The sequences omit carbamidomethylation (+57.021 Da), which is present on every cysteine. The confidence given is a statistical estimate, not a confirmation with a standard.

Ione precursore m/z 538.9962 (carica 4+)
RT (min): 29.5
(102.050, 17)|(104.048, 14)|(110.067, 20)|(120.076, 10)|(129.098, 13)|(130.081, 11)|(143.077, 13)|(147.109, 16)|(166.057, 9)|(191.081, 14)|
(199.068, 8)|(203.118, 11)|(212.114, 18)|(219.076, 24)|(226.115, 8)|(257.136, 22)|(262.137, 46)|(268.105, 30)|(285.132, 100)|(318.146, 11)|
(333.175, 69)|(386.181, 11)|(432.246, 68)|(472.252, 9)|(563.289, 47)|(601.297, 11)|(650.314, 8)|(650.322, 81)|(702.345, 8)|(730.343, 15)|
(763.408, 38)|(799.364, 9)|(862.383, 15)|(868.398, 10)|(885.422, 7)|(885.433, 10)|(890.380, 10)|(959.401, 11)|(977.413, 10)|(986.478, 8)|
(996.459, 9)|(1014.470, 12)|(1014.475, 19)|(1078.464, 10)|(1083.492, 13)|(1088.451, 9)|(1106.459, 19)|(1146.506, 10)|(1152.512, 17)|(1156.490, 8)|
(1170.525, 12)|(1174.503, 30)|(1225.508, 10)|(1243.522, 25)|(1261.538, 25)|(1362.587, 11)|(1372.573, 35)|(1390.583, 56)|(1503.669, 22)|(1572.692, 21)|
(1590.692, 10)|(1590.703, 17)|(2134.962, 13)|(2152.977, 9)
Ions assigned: 262.14: y2 | 333.18: y3 | 432.25: y4 | 563.29: y5 | 650.31: y6 | 763.41: y7 | 285.13: b2 | 386.18: b3 | 885.42: b7 | 1014.47: b8 | 1174.50: b9 | 1261.54: b10 | 1390.58: b11 | 1503.67: b12 | 1590.69: b13 | 868.40: b7-NH3 | 996.46: b8-H2O | 1156.49: b9-H2O | 1243.52: b10-H2O | 1372.57: b11-H2O | 1572.69: b13-H2O | 257.14: a2 | 986.48: a8 | 1146.51: a9 | 1362.59: a11 | 2152.98: prec | 472.25: internal TVRD
Candidate: FHTVRDEECSELSMVADK 0.99
Mods: only the fixed ones | Chemical formula: C89H141N25O33S2 | Precursor error: -0.4 ppm | Intensity explained: 56% | Bonds covered: 12 of 17 | Precursor neutral mass: 2151.956 Da

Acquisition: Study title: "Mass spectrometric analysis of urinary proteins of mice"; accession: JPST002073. The sample is from Mus musculus. Recorded for this sample: material: urine. The digesting enzyme was trypsin. Which instrument? TripleTOF 5600.